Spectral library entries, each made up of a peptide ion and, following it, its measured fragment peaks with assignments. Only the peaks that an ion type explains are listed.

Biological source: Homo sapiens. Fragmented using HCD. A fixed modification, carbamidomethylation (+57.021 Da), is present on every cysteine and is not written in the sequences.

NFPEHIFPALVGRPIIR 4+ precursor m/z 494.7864
169.097 9% PA internal
175.118 19% y1
234.123 52% a2
356.234 8% y6^2+
364.160 19% PEH internal
364.572 20% y10^3+
405.770 18% y7^2+
462.310 28% y8^2+
477.244 11% PEHI internal
496.976 37% y13^3+
497.313 48% y13^3+ M+1
497.831 23% y9^2+
546.356 100% y10^2+
572.341 50% y15^3+
619.892 66% y11^2+
676.432 56% y12^2+
694.432 8% y6-NH3
744.957 18% y13^2+
745.464 18% y13^2+ M+1
809.482 7% y14^2+
Chance of being right: 0.99

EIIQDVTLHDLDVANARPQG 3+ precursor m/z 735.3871
110.072 16% imm H
186.087 9% y2-H2O
215.139 100% a2
225.122 31% b2-H2O
226.118 9% PQ internal
242.149 29% IQ internal
243.135 48% b2
244.092 18% QD internal
253.093 23% HD internal
301.151 34% y3
338.207 9% b3-H2O
357.176 19% IQD internal
457.251 8% y4
528.285 32% y5
581.288 9% b5-H2O
642.330 80% y6
646.814 25% y12^2+
713.371 95% y7
812.442 51% y8
852.418 9% y16-NH3^2+
860.933 10% y16^2+
915.951 18% y17-H2O^2+
916.441 23% y17-NH3^2+
927.477 41% y9
981.495 9% y18^2+
1040.550 35% y10
1155.576 40% y11
1292.627 37% y12
1374.663 8% b12-H2O
Chance of being right: 0.90

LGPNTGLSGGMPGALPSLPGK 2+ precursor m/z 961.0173
129.103 4% y1-H2O
147.113 6% y1
155.082 4% GP internal
204.135 8% y2
212.104 8% PN internal
269.125 4% GPN internal
283.177 6% y3-H2O
295.141 4% PNT-H2O internal
301.187 100% y3
313.151 5% PNT internal
339.203 5% PGAL internal
370.172 6% GPNT internal
382.208 4% b4
414.272 8% y4
465.245 6% b5-H2O
466.229 4% b5-NH3
522.266 6% b6-H2O
523.249 6% b6-NH3
540.282 4% b6
580.347 4% y6-H2O
598.357 76% y6
625.368 4% a7
635.352 8% b7-H2O
653.367 5% b7
711.442 10% y7
722.381 3% b8-H2O
723.369 4% b8-NH3
875.962 8% y19^2+
936.552 48% y10
952.509 6% parent-NH3^2+
967.471 7% b11-H2O
985.481 10% b11
1124.622 5% y12
1181.639 14% y13
1210.594 7% b14
1268.670 23% y14
1323.675 10% b15
1381.750 4% y15
1438.775 8% y16
1439.775 9% y16 M+1
1539.812 4% y17
Chance of being right: 0.99